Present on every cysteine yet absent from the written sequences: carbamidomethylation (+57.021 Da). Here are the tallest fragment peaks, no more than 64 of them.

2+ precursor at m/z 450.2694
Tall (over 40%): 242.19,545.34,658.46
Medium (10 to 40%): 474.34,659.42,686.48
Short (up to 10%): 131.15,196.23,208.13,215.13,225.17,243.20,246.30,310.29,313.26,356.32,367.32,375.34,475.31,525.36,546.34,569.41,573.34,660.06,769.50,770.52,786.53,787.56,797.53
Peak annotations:
- 225.17: b2-NH3
- 242.19: b2
- 375.34: y3
- 474.34: y4
- 475.31: y4+i
- 525.36: b5
- 545.34: y5
- 546.34: y5+i
- 658.46: y6
- 659.42: y6+i
- 769.50: y7-NH3
- 770.52: y7-NH3+i
Plausible peptides:
#1 IQIAVERA (prob. 0.99)
Chemical formula: C39H70N12O12 | Mass error: +0.7 ppm | Explained intensity: 87% | Bond coverage: 4 of 7 | Neutral mass: 898.524 Da

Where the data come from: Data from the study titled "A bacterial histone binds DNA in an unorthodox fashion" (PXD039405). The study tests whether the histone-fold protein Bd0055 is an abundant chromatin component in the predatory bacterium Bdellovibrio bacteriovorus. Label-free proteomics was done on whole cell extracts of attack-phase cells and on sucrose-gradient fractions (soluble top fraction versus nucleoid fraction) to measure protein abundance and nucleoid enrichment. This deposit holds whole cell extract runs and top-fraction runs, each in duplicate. Recorded for this sample: organism: Bdellovibrio bacteriovorus; material: cells; extract: sucrose gradient top fraction (soluble cytosolic proteins); method: LTQ Orbitrap Velos, CID, 120 min stepped gradient. Proteolysis was carried out with trypsin. Ions fragmented via CID. MS2 resolution: low (0.5 m/z tolerance).